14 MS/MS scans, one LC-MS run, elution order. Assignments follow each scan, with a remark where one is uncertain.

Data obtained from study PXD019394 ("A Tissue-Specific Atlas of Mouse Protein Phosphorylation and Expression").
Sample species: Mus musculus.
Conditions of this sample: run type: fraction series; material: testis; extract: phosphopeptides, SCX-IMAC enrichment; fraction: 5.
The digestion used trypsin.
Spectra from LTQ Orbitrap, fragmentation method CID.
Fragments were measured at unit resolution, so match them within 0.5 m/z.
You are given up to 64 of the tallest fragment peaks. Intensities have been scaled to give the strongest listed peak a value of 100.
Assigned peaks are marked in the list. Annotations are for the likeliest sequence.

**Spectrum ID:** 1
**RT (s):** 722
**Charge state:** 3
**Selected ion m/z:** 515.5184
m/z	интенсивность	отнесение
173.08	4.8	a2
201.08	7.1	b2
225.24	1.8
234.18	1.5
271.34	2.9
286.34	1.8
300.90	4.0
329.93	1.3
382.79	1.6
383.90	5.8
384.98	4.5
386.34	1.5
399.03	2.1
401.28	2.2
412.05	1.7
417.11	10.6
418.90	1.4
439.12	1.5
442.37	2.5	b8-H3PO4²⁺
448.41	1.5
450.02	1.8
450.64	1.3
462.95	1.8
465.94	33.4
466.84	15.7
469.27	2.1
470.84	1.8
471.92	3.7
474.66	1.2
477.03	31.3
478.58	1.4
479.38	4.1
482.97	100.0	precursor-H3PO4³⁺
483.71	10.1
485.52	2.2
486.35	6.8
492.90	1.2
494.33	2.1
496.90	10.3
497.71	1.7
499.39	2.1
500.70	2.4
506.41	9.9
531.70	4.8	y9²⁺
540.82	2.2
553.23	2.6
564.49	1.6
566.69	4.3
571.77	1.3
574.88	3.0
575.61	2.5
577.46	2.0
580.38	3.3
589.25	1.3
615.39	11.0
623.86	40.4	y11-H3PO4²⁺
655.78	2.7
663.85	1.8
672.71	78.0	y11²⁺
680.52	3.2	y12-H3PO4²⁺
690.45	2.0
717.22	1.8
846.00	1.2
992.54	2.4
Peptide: SLS[+79.9663]DSES[+79.9663]DDSKSK
Conf.: 45%
Alternative assignments: SLS[+79.9663]DS[+79.9663]ESDDSKSK, 35%; SLSDS[+79.9663]ES[+79.9663]DDSKSK, 10%
The doubt is over which residue is modified.

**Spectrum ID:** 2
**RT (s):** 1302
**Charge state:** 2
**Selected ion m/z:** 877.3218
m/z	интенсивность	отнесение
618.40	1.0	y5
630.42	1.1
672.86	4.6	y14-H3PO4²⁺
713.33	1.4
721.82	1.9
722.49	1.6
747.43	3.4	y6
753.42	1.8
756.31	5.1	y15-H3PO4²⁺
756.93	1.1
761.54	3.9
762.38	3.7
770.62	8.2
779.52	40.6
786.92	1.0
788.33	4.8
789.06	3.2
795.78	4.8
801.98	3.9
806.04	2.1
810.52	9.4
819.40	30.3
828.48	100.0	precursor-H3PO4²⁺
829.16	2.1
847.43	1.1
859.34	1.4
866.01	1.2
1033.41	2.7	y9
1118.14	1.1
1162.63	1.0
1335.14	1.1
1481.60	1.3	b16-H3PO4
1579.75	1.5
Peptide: SGS[+79.9663]GS[+79.9663]GGASAKEAQEDR
Conf.: 45%
Alternative assignments: SGS[+79.9663]GSGGAS[+79.9663]AKEAQEDR, 25%; S[+79.9663]GSGS[+79.9663]GGASAKEAQEDR, 10%; S[+79.9663]GSGSGGAS[+79.9663]AKEAQEDR, 5%; something unlisted, 15%
The doubt is over which residue is modified.

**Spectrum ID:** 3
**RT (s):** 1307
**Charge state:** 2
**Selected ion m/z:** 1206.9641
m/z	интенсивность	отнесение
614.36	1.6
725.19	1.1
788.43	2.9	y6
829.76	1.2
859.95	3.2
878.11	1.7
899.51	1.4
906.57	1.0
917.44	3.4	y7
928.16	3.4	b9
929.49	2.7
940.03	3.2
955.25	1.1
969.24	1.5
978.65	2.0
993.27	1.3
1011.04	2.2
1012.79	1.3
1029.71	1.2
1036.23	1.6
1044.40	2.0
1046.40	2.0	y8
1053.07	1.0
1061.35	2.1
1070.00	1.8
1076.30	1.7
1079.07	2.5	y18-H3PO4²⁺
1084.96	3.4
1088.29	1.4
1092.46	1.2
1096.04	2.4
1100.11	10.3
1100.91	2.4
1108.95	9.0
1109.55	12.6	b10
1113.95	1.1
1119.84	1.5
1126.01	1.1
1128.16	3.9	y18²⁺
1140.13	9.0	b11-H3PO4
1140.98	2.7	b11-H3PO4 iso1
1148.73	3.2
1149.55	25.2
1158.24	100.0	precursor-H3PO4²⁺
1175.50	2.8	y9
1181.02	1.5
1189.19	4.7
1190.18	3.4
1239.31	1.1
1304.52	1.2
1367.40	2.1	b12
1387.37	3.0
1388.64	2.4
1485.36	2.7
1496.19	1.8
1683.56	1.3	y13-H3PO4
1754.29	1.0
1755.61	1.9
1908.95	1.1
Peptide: SASNGSKT[+79.9663]DT[+79.9663]EEEEEQQQQK
Conf.: 45%
Alternative assignments: SAS[+79.9663]NGSKTDT[+79.9663]EEEEEQQQQK, 25%; SASNGS[+79.9663]KTDT[+79.9663]EEEEEQQQQK, 10%; S[+79.9663]ASNGSKTDT[+79.9663]EEEEEQQQQK, 5%
The doubt is over which residue is modified.

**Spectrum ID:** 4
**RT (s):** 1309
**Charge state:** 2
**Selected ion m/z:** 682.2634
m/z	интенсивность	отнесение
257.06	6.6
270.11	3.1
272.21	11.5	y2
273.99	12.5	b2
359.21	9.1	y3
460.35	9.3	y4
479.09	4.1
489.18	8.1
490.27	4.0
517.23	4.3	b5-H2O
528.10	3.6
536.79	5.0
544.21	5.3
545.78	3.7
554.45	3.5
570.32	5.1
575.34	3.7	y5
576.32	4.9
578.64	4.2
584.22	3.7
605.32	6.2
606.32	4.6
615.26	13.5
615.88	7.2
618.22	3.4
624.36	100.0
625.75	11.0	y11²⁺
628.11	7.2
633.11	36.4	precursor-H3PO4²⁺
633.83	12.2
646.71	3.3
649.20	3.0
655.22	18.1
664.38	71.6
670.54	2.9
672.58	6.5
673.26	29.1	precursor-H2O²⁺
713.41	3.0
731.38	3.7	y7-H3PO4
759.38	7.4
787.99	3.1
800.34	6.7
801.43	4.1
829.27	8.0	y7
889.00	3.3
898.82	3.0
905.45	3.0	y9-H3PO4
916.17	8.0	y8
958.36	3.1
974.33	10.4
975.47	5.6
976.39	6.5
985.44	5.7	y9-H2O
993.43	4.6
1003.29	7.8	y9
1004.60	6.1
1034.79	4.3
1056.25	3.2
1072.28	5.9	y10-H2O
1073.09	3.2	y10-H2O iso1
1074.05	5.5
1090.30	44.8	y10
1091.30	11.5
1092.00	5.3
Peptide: LC[+57.0215]SSSSS[+79.9663]DTSPR
Conf.: 55%
Alternative assignments: LC[+57.0215]SSSS[+79.9663]SDTSPR, 30%; LC[+57.0215]SSSSSDT[+79.9663]SPR, 5%
The doubt is over which residue is modified.

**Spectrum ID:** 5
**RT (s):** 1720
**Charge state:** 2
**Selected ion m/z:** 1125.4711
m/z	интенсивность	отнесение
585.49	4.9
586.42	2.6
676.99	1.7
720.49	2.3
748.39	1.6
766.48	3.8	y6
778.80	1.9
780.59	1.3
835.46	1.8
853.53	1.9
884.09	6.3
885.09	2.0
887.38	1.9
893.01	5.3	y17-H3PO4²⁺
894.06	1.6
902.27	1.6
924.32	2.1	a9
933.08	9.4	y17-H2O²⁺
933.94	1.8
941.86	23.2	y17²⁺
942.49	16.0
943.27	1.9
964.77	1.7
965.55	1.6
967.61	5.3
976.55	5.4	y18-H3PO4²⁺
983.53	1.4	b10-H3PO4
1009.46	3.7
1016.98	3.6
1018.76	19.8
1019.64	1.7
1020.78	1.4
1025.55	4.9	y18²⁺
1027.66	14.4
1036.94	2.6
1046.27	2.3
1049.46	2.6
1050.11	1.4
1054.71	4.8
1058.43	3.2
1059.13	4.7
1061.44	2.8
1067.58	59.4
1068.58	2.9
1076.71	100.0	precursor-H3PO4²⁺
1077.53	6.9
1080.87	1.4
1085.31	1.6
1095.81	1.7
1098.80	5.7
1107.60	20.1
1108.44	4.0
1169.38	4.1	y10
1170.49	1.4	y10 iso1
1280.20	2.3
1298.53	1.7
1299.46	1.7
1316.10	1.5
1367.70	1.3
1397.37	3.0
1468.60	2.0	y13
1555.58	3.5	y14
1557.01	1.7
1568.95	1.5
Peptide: AES[+79.9663]PETSAVESTQST[+79.9663]PQKGR
Conf.: 80%
Alternative assignments: AES[+79.9663]PETSAVESTQS[+79.9663]TPQKGR, 10%
The doubt is over which residue is modified.

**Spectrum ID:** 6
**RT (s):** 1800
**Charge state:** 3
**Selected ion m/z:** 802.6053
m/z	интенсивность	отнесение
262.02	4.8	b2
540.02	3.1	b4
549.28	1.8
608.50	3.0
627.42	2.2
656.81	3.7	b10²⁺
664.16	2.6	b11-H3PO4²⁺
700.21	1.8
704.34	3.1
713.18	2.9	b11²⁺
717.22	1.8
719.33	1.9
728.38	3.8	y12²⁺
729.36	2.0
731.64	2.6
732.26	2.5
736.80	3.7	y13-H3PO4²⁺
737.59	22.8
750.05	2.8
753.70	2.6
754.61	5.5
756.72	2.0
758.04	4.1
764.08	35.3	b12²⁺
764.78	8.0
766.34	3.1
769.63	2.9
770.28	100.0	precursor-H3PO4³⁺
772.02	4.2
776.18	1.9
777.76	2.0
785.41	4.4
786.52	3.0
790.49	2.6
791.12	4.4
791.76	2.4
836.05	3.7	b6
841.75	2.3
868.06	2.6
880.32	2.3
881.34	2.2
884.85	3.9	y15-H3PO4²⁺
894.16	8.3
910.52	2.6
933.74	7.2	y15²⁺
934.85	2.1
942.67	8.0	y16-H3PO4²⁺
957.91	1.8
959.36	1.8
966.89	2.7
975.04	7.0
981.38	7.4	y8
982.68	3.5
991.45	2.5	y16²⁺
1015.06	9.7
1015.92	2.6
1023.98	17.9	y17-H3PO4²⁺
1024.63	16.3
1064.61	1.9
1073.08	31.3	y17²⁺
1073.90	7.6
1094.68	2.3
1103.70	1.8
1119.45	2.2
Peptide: TC[+57.0215]YDS[+79.9663]EDS[+79.9663]GHLTDSEC[+57.0215]NQK
Conf.: 98%

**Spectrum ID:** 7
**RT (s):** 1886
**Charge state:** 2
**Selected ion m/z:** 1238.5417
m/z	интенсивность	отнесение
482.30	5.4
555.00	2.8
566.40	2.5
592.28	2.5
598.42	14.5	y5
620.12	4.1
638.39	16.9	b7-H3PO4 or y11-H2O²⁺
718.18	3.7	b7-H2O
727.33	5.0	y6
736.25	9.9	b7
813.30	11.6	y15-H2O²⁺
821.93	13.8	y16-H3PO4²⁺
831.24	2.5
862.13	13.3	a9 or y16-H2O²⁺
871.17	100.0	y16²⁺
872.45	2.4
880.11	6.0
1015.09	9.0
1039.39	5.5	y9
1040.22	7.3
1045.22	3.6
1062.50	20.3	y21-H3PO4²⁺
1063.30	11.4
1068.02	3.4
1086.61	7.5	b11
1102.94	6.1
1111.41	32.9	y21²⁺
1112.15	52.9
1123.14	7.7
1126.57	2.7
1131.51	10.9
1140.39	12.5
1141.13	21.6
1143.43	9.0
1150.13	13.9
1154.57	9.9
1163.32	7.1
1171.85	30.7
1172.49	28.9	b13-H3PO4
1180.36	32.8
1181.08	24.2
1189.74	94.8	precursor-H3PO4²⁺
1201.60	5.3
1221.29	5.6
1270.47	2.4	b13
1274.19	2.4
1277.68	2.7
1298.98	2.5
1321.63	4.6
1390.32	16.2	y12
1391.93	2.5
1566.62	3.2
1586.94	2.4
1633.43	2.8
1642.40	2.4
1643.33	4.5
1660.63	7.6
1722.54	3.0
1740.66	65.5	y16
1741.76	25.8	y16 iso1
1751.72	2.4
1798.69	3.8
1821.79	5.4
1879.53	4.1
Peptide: SS[+79.9663]PPATDPGPVPSS[+79.9663]PSQEPPTKR
Conf.: 50%
Alternative assignments: SS[+79.9663]PPATDPGPVPS[+79.9663]SPSQEPPTKR, 25%; S[+79.9663]SPPATDPGPVPSS[+79.9663]PSQEPPTKR, 15%; S[+79.9663]SPPATDPGPVPS[+79.9663]SPSQEPPTKR, 5%
The doubt is over which residue is modified.

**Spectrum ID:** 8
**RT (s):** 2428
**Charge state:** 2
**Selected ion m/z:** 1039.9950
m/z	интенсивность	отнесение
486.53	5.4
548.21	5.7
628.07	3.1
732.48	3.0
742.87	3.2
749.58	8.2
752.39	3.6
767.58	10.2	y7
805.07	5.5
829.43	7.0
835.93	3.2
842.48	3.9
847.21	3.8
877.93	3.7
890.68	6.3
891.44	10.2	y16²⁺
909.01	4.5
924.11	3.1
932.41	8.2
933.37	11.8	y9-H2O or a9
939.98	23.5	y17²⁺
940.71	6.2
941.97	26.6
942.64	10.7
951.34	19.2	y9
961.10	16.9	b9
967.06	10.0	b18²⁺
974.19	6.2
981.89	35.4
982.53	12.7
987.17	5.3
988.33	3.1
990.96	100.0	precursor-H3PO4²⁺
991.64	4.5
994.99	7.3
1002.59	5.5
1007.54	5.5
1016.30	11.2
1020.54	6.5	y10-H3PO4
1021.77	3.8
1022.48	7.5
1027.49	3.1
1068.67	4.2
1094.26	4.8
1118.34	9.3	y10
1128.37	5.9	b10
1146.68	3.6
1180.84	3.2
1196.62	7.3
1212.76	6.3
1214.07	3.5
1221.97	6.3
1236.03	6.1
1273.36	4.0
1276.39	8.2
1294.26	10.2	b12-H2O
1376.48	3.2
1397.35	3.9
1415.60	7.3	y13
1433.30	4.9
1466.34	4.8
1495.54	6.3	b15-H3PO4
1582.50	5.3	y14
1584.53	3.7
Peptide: LSPAKS[+79.9663]PSLS[+79.9663]PSPPSPIEK
Conf.: 85%
Alternative assignments: LSPAKSPS[+79.9663]LS[+79.9663]PSPPSPIEK, 5%
The doubt is over which residue is modified.

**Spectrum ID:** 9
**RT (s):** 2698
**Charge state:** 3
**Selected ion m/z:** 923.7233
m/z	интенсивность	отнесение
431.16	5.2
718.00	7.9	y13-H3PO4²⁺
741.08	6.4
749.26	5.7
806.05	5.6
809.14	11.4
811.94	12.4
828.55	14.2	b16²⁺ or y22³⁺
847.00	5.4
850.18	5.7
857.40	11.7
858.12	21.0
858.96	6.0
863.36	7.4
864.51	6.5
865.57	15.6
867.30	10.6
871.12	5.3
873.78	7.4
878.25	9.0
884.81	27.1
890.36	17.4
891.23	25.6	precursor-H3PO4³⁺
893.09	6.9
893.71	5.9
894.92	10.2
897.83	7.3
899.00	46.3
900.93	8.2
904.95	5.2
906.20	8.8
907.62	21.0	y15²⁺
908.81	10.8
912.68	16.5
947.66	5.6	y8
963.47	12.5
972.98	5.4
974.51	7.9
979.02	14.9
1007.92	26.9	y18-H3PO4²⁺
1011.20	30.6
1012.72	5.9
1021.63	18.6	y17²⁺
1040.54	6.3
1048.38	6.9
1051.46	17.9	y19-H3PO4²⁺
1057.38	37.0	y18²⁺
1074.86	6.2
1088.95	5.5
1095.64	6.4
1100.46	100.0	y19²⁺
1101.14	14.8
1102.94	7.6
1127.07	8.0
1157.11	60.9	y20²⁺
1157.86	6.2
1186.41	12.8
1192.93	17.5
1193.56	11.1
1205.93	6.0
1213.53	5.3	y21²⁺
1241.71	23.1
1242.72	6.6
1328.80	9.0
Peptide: ASQGLISAVENS[+79.9663]ESDSS[+79.9663]EAKEEVSR
Conf.: 10%
Alternative assignments: ASQGLISAVENS[+79.9663]ES[+79.9663]DSSEAKEEVSR, 10%; ASQGLISAVENSES[+79.9663]DSS[+79.9663]EAKEEVSR, 10%; ASQGLISAVENS[+79.9663]ESDS[+79.9663]SEAKEEVSR, 10%; something unlisted, 60%
The doubt is over which residue is modified.

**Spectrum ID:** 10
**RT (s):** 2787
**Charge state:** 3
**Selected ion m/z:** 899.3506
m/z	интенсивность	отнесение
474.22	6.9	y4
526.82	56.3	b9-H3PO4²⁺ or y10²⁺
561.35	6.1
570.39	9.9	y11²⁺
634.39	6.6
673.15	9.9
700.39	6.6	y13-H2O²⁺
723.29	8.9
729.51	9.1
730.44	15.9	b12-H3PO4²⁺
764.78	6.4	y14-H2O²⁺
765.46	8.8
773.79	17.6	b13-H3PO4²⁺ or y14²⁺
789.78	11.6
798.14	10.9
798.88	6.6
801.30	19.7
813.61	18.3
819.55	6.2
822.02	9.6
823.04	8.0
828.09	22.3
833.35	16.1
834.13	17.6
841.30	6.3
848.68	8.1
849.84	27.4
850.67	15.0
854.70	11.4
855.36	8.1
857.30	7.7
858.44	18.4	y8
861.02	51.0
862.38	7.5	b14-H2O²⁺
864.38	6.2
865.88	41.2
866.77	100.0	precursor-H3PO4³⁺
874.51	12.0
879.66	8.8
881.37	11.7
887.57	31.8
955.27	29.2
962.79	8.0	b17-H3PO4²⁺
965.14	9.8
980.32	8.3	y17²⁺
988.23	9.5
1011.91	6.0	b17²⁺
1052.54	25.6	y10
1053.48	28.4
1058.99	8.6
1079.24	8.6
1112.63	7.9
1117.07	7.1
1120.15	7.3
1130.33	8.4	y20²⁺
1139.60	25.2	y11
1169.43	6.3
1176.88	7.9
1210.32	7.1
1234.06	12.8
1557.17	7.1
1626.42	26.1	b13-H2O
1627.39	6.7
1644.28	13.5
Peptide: NRS[+79.9663]PSDS[+79.9663]DMEDYSPPPSLSEVAR
Conf.: 25%
Alternative assignments: NRS[+79.9663]PSDSDMEDY[+79.9663]SPPPSLSEVAR, 15%; NRS[+79.9663]PSDSDMEDYS[+79.9663]PPPSLSEVAR, 15%; NRS[+79.9663]PS[+79.9663]DSDMEDYSPPPSLSEVAR, 15%; something unlisted, 30%
The doubt is over which residue is modified.

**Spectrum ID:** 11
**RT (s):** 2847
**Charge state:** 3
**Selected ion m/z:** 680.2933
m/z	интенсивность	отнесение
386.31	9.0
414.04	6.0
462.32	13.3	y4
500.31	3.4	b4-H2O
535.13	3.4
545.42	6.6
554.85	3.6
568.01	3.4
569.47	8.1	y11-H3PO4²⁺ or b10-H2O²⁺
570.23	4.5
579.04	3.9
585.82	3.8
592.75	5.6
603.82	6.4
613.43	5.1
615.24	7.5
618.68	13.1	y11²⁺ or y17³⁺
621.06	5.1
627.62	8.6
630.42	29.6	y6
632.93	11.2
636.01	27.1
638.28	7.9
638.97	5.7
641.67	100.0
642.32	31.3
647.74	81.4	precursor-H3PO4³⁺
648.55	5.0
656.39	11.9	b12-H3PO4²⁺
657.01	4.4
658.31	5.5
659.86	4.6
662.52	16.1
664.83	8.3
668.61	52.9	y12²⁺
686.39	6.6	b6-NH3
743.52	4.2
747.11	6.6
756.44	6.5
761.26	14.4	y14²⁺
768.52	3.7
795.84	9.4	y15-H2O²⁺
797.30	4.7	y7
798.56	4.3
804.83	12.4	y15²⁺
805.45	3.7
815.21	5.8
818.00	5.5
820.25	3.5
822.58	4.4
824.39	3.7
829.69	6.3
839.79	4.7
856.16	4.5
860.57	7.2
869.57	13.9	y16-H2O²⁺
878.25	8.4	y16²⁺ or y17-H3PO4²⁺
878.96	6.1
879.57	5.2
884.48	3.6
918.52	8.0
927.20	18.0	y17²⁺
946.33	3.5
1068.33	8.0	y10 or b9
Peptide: WPFSGKTS[+79.9663]PSSS[+79.9663]PASLSR
Conf.: 55%
Alternative assignments: WPFSGKT[+79.9663]SPSSS[+79.9663]PASLSR, 25%; WPFS[+79.9663]GKTSPSSS[+79.9663]PASLSR, 5%
The doubt is over which residue is modified.

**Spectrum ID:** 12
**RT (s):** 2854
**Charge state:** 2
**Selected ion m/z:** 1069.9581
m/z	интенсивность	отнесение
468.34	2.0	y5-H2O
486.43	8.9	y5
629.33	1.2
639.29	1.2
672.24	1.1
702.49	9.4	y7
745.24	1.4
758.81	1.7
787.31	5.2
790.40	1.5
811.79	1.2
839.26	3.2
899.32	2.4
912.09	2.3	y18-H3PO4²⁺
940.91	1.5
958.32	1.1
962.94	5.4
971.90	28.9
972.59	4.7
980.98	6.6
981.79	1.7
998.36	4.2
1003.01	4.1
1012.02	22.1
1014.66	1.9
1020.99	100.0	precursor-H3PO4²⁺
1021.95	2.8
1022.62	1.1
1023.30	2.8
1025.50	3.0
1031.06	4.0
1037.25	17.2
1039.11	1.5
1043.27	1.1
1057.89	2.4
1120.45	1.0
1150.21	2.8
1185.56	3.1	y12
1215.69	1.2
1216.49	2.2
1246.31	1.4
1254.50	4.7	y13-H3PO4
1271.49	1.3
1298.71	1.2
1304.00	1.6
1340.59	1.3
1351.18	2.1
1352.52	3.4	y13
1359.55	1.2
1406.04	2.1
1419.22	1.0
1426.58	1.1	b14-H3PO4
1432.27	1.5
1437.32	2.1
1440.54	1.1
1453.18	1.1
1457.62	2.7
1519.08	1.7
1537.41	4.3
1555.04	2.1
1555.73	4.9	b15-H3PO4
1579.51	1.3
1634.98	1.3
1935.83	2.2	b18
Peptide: FALLQVDS[+79.9663]GSGS[+79.9663]DSEPGKGK
Conf.: 45%
Alternative assignments: FALLQVDS[+79.9663]GS[+79.9663]GSDSEPGKGK, 25%; FALLQVDSGS[+79.9663]GS[+79.9663]DSEPGKGK, 10%; FALLQVDS[+79.9663]GSGSDS[+79.9663]EPGKGK, 5%; something unlisted, 15%
The doubt is over which residue is modified.

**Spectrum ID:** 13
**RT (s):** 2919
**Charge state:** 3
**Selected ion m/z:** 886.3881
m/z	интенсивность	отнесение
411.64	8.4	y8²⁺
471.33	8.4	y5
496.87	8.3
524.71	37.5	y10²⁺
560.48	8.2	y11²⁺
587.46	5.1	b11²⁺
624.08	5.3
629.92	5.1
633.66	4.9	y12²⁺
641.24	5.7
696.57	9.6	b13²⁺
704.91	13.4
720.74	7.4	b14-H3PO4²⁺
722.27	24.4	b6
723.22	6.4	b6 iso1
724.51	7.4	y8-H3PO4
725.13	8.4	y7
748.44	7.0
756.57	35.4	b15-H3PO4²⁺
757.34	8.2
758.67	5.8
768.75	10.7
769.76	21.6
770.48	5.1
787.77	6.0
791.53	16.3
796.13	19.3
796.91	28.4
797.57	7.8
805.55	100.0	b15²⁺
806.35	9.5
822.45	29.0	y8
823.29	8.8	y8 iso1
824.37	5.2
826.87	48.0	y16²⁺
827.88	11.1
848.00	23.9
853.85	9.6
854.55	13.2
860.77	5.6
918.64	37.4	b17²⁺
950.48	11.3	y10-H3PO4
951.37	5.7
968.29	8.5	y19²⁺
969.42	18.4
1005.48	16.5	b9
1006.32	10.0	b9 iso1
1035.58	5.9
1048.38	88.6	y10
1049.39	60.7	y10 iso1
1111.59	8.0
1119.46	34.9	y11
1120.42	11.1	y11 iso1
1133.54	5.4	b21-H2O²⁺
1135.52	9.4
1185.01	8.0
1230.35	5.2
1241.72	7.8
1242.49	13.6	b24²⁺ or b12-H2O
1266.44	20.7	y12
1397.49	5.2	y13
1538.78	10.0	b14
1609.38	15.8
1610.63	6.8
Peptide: SRS[+79.9663]PVDSPVPASMFAPEPSS[+79.9663]PGAAR
Conf.: 70%
Alternative assignments: SRS[+79.9663]PVDSPVPASMFAPEPS[+79.9663]SPGAAR, 10%; S[+79.9663]RSPVDSPVPASMFAPEPSS[+79.9663]PGAAR, 10%
The doubt is over which residue is modified.

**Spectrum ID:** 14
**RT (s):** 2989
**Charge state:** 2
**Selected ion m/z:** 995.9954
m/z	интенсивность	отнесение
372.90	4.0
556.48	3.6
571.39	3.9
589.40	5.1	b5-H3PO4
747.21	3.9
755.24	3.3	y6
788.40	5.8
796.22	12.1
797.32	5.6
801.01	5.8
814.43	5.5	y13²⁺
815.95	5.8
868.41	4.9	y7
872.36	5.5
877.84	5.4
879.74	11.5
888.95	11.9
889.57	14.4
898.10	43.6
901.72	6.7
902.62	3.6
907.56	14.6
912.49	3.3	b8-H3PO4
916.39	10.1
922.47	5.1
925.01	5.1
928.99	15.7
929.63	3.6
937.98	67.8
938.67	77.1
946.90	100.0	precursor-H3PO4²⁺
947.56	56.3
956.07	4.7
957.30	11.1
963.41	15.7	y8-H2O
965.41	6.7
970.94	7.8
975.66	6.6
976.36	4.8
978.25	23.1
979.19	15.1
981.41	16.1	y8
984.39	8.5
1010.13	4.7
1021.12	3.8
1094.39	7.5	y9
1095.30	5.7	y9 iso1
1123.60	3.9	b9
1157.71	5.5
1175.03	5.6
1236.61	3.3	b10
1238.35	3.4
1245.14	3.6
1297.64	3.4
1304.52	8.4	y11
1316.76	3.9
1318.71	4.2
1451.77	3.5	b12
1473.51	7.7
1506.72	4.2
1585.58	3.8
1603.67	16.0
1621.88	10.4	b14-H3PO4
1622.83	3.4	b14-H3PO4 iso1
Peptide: YTVRS[+79.9663]PILLINTST[+79.9663]PR
Conf.: 60%
Alternative assignments: YTVRS[+79.9663]PILLINTS[+79.9663]TPR, 30%
The doubt is over which residue is modified.